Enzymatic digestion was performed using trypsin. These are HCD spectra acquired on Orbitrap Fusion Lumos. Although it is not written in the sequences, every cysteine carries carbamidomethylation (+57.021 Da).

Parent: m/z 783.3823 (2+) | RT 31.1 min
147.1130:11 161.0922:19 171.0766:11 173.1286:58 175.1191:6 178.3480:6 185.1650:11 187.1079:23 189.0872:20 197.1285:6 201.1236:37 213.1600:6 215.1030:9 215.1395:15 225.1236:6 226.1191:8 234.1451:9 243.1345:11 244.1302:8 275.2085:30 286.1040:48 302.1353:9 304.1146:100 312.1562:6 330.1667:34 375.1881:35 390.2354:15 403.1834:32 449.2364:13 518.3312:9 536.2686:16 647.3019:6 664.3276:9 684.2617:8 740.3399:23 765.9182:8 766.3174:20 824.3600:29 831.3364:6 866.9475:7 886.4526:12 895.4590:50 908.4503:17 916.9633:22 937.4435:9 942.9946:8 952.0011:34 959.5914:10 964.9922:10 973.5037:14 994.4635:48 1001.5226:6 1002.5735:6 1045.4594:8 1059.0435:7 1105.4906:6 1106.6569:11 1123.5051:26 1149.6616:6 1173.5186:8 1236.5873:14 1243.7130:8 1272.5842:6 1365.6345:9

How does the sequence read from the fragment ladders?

Precursor at m/z 783.3823 and 2+, hence neutral mass 1564.750 Da.

We read the y series from the C-terminus, starting from water plus a proton (19.018):
y1 147.1130: +128.0952 = K
y2 234.1451: +87.0321 = S
y4 449.2364: +215.0913 = a mass that would fit N + T, or Q + S
y5 536.2686: +87.0322 = S
y6 664.3276: +128.0590 = Q
y7 824.3600: +160.0324 = C(+57.02)
y8 937.4435: +113.0835 = L/I
y9 994.4635: +57.0200 = G
y10 1123.5051: +129.0416 = E
y11 1236.5873: +113.0822 = L/I
y12 1365.6345: +129.0472 = E
Last y ion to MH+: 200.12 = a mass that would fit L/I + S, or T + V

b-ion series, N-terminus onward, starting at 1.007 (a proton):
b2 201.1236: +200.1163 = a mass that would fit L/I + S, or T + V
b3 330.1667: +129.0431 = E

So far the sequence reads [200.1163]ELEGLCQS[215.0913]SK, with masses in place of the unread parts. L = Leu or Ile.

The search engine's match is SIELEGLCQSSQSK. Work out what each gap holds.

The gap of 200.1163 is SI, calculated 200.116.
The gap of 215.0913 is SQ, calculated 215.091.
Calculated mass 1564.740 Da; observed 1564.750 Da.

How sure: very high
Explained peaks:
147.1130,y1
234.1451,y2
449.2364,y4
536.2686,y5
664.3276,y6
824.3600,y7
937.4435,y8
994.4635,y9
1123.5051,y10
1236.5873,y11
1365.6345,y12
201.1236,b2
330.1667,b3
647.3019,y6-17
1105.4906,y10-18
312.1562,b3-18
173.1286,a2